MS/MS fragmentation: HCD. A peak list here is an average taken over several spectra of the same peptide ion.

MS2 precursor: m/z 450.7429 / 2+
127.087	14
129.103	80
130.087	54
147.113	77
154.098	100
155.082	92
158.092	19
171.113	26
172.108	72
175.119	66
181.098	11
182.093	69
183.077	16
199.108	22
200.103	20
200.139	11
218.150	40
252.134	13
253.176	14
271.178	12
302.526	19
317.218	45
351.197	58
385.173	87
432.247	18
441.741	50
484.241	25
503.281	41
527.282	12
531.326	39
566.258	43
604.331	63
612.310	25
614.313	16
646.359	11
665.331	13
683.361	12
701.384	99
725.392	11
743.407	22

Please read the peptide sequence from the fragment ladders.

Precursor m/z 450.7429 at 2+ works out to 899.471 Da neutral mass.

Take water plus a proton (19.018) as the start and read the y series from the C-terminus:
y1 147.113: +128.095 = K
y2 218.150: +71.037 = A
y3 317.218: +99.068 = V
y4 432.247: +115.029 = D
y5 503.281: +71.034 = A
y6 604.331: +101.050 = T
y7 701.384: +97.053 = P
From the final y ion to the whole peptide (MH+): 199.09 = a gap, perhaps A + Q

The steps fix <199.09>PTADVAK, where a mass stands for residues that they leave open.

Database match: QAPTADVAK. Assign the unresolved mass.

- QA: calculated 199.096, observed 199.09
Calculated mass 899.471 Da; observed 899.471 Da.

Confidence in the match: 99%
Assigned peaks: [(129.103, "y1-H2O"), (130.087, "y1-NH3"), (147.113, "y1"), (171.113, "internal VA"), (172.108, "a2"), (181.098, "internal PT-H2O"), (182.093, "b2-H2O"), (183.077, "b2-NH3"), (199.108, "internal PT"), (200.103, "b2"), (200.139, "y2-H2O"), (218.150, "y2"), (317.218, "y3"), (351.197, "y7 2+"), (385.173, "internal PTAD"), (432.247, "y4"), (441.741, "precursor-H2O 2+"), (484.241, "internal PTADV"), (503.281, "y5"), (566.258, "b6-H2O"), (604.331, "y6"), (665.331, "b7-H2O"), (701.384, "y7")]